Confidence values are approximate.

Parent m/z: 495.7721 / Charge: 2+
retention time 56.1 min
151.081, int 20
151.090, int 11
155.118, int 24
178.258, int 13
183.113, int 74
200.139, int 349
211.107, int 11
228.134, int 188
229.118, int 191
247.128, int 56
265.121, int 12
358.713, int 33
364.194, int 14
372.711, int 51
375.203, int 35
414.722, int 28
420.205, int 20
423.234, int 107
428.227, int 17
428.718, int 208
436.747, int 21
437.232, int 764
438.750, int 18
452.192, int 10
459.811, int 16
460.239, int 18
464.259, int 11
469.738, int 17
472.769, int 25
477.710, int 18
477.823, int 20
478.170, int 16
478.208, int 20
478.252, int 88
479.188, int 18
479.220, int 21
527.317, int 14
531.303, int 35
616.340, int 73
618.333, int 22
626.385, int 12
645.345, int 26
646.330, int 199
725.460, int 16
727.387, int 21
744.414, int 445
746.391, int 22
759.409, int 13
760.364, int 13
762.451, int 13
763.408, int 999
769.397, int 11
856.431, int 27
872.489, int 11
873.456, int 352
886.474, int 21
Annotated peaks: a2 (200.139); b2-NH3 (211.107); b2 (228.134); y2-H2O (229.118); y2 (247.128); b6-NH3++ (364.194); b6++ (372.711); b3 (375.203); b7-H2O++ (428.227); b7-NH3++ (428.718); b7++ (437.232); y7++ (438.750); y4 (460.239); b4 (531.303); y5 (616.340); b5 (645.345); b6-NH3 (727.387); b6 (744.414); y6 (763.408); b7-NH3 (856.431); b7 (873.456)
Assignment: NIFRNVEV
Match probability: 0.99
Other possibilities: none close
Mods: none
Chemical formula: C44H71N13O13
Precursor mass error: +0.2 ppm
Intensity explained: 79%
Bond coverage: 7 of 7
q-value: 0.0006
Neutral mass: 989.530 Da

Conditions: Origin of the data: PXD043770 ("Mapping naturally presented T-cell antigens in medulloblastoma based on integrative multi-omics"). Taxon: Homo sapiens. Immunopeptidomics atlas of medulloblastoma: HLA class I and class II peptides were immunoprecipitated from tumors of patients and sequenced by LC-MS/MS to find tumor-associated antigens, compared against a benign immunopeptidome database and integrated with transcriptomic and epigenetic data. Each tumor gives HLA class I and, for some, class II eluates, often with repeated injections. Sample details: material: brain tumor tissue; clinical group: medulloblastoma; extract: HLA class I immunoprecipitation (W6/32). No protease step here; the peptides were measured undigested. Instrument and fragmentation method: Orbitrap Fusion Lumos, CID.